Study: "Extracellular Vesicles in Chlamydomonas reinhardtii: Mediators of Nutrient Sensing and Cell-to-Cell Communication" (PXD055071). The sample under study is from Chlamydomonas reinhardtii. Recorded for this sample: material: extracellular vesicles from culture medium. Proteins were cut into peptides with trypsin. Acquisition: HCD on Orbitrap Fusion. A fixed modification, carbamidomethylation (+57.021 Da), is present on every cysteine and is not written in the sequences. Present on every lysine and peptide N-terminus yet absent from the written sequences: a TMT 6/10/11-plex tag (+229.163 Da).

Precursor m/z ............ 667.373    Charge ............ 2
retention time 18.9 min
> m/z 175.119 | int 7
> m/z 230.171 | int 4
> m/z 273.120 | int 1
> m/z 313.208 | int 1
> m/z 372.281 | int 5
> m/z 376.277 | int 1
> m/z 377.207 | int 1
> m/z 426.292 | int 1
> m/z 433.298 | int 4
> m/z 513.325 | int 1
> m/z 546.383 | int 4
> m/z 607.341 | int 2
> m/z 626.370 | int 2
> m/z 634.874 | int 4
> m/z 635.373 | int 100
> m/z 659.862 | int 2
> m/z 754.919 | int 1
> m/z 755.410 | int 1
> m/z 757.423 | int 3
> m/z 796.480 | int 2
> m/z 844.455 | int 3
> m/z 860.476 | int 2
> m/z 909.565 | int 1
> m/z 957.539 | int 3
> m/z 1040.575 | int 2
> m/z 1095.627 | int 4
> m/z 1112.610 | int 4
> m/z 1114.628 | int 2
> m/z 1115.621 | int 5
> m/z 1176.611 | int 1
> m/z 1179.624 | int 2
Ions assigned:
175.119 y1
230.171 cleaved tag
273.120 y2-NH3
377.207 b1
426.292 b2-CH4SO
513.325 b3-CH4SO
635.373 parent-CH4SO(2+)
757.423 y7
796.480 b6-CH4SO
844.455 y8
860.476 b6
909.565 b7-CH4SO
957.539 y9
1095.627 b9-CH4SO
Call: M[Oxidation]ISPSVLADR
Match probability: 90%
Could also be: none
Modifications: oxidation on M1; Chemical formula: C54[13C]4H101N14[15N]O18S; Share of listed intensity explained: 76%; Bonds covered: 5 of 9